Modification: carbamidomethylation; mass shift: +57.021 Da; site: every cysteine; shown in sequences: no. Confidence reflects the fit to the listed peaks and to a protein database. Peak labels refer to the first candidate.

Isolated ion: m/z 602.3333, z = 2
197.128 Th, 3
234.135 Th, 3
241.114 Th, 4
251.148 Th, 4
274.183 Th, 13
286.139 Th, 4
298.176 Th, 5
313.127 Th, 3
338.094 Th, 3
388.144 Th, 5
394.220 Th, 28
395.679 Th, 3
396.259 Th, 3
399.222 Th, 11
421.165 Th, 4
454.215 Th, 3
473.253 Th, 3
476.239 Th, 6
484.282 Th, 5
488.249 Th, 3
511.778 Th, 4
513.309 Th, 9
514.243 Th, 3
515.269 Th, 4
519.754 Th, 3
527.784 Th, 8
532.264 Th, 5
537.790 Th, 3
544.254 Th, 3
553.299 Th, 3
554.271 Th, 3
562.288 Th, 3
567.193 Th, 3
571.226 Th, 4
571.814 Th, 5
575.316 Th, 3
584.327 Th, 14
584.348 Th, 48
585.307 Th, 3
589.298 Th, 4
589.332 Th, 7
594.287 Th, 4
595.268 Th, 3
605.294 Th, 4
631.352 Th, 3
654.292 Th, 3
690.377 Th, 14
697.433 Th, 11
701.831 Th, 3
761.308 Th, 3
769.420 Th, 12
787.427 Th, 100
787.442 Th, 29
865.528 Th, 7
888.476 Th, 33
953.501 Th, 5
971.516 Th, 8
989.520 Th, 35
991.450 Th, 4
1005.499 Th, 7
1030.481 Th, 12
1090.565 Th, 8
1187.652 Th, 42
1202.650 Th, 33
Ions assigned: b2-H2O at 197.128, y2 at 274.183, b3-H2O at 298.176, y7(2+) at 394.220, b4-H2O at 399.222, y4 at 476.239, y5 at 589.332, y6 at 690.377, y7-H2O at 769.420, y7 at 787.427, y8 at 888.476, y9-H2O at 971.516, y9 at 989.520, y10 at 1090.565
Possible identities:
* ITTTPTISDVR	99%
Elemental formula: C51H90N14O19; Intensity explained: 44%; Protein match: TonB-dependent outer membrane receptor ChvT (chvT, A0A0H3CCA6); Protein's organism: Caulobacter vibrioides; Precursor neutral mass: 1202.652 Da; Specificity: one end was not made by the enzyme; Order not shown by the fragments: S8-D9, V10-R11

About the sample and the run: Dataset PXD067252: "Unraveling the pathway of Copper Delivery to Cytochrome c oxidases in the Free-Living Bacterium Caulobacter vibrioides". Sample species: Caulobacter vibrioides NA1000. The proteins were cleaved with trypsin. Measurements were performed with timsTOF Pro as the instrument.